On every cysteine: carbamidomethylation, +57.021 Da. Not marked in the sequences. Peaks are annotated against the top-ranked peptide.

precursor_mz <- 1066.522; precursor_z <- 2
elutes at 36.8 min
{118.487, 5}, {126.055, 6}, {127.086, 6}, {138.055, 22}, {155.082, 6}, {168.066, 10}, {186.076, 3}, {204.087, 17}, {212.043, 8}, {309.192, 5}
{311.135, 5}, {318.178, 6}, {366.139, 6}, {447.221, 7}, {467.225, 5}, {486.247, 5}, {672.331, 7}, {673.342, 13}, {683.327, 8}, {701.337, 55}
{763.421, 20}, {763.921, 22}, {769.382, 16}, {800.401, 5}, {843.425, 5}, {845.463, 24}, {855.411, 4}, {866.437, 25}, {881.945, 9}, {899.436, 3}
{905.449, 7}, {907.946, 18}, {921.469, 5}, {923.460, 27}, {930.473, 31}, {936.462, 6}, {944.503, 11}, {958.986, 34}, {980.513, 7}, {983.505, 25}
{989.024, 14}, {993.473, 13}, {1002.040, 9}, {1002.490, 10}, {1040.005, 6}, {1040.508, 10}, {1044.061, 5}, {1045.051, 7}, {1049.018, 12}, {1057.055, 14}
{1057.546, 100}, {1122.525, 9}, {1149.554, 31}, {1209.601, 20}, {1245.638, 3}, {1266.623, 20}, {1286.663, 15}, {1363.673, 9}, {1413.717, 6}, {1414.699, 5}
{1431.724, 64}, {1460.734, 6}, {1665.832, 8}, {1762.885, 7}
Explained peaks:
y3 +GNK 318.178
y4 +E 447.221
y6 +PQ 672.331
y7 +P 769.382
y8 +P 866.437
y9 +G 923.460
y11 +PE 1149.554
y14 +PGK 1431.724
y16 +PH 1665.832
y17 +P 1762.885
y17(2+) 881.945
y18(2+) +P 930.473
y19(2+) +G 958.986
b5 467.225
b7 +PH 701.337
b9 +PG 855.411
b10 +K 983.505
b12 +PE 1209.601
b13 +G 1266.623
b14 +P 1363.673
b15 +P 1460.734
b17(2+) +PQ 843.425
b18(2+) +E 907.946
b19(2+) +G 936.462
b20(2+) +N 993.473
y9-18 905.449
y14-18 1413.717
y14-17 1414.699
y18-18(2+) 921.469
b7-18 683.327
b14-18(2+) 673.342
b18-17(2+) 899.436
internal-GP-28 127.086
internal-GP 155.082
internal-PPHPG 486.247
Putative IDs:
1. SQGPPPHPGKPEGPPPQEGNK - 90%
Monoisotopic mass: 2131.0447 Da
Intensity explained: 57%
Backbone bonds with an ion: 15 of 20
Protein match: Basic salivary proline-rich protein 4 (PRB4, P10163)
Protein positions: 215-235
Stretches of unproven order: S1-Q2, P6-H7, P8-G9, P11-E12, P16-Q17

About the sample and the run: The sample is from Homo sapiens. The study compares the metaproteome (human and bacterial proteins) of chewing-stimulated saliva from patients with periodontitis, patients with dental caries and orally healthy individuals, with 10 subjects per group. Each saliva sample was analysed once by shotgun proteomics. Sample details: material: stimulated saliva; extract: LysC and trypsin digest; method: nano-LC C18 reversed phase, Q Exactive HF, top12 DDA HCD. How were the ions fragmented? By HCD.